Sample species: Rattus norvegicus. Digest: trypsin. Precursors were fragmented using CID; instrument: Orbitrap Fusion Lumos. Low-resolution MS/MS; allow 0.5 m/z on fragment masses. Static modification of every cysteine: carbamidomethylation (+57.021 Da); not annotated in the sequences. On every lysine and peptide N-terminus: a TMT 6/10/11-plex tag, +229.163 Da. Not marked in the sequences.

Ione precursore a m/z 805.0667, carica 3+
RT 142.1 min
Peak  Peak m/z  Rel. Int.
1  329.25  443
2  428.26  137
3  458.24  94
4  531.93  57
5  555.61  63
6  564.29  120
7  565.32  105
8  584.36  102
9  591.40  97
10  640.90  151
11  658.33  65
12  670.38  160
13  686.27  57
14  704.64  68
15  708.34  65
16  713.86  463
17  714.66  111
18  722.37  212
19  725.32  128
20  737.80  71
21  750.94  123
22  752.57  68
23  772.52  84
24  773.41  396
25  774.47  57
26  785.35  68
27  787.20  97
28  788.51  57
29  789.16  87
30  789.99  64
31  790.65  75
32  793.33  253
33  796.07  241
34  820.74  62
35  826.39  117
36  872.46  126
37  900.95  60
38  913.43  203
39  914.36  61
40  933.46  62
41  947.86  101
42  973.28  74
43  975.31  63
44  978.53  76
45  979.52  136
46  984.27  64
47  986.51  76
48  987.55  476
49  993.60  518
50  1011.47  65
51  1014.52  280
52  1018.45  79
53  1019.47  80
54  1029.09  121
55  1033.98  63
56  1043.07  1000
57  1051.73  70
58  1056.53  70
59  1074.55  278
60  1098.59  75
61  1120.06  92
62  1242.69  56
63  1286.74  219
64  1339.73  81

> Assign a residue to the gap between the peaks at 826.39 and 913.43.
The distance between the peaks is 87.04, which fits the residue mass of serine (S), 87.03.

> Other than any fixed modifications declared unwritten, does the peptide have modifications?
No modification to report.

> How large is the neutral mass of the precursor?
(m/z − 1.00728) × 3 = 2412.178 Da.

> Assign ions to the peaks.
329.25 [y3], 428.26 [y4], 458.24 [b2], 564.29 [y10++], 565.32 [y5], 658.33 [b4], 670.38 [y12++], 708.34 [y6-NH3], 713.86 [y13++], 725.32 [y6], 750.94 [b12++], 773.41 [b5], 774.47 [b5 M+1], 785.35 [b13-H2O++], 826.39 [y7], 872.46 [b6], 913.43 [y8], 914.36 [y8 M+1], 978.53 [y18++], 987.55 [b7], 993.60 [b16++], 1014.52 [y9], 1033.98 [b17-H2O++], 1043.07 [b17++], 1056.53 [b8-H2O], 1074.55 [b8], 1120.06 [b19++], 1242.69 [y11], 1286.74 [b10], 1339.73 [y12]

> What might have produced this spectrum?
LDTVDVDSPDLTSTCHVPGR (0.99)